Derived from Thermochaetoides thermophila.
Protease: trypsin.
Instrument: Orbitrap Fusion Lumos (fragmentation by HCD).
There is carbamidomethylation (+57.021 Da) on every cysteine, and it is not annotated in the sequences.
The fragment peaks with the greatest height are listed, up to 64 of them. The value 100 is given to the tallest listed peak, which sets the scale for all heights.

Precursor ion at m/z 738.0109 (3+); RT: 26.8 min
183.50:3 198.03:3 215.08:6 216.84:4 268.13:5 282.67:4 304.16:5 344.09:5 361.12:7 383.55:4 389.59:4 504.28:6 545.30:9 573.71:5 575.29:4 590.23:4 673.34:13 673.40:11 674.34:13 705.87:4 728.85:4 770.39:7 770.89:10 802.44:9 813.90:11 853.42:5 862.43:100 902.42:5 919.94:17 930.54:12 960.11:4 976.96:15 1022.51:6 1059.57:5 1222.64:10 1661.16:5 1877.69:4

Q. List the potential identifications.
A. GAMNDPSTSEYEKEKLQER (firm)

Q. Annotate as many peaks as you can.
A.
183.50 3 ?
198.03 3 ?
215.08 6 ?
216.84 4 ?
268.13 5 ?
282.67 4 ?
304.16 5 y2
344.09 5 ?
361.12 7 int. MND
383.55 4 ?
389.59 4 ?
504.28 6 ?
545.30 9 y4
573.71 5 ?
575.29 4 ?
590.23 4 ?
673.34 13 ?
673.40 11 y5
674.34 13 ?
705.87 4 ?
728.85 4 ?
770.39 7 y12++
770.89 10 y12++ isotope
802.44 9 y6
813.90 11 y13++
853.42 5 y14-H2O++
862.43 100 y14++
902.42 5 ?
919.94 17 y15++
930.54 12 y7
960.11 4 ?
976.96 15 y16++
1022.51 6 ?
1059.57 5 y8
1222.64 10 y9
1661.16 5 ?
1877.69 4 ?

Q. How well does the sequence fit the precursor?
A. Calculated m/z: 738.0111; error: -0.2 ppm.

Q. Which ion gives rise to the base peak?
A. The ion y14++ gives the peak at m/z 862.43; it corresponds to the last 14 residues (PSTSEYEKEKLQER), charge 2+.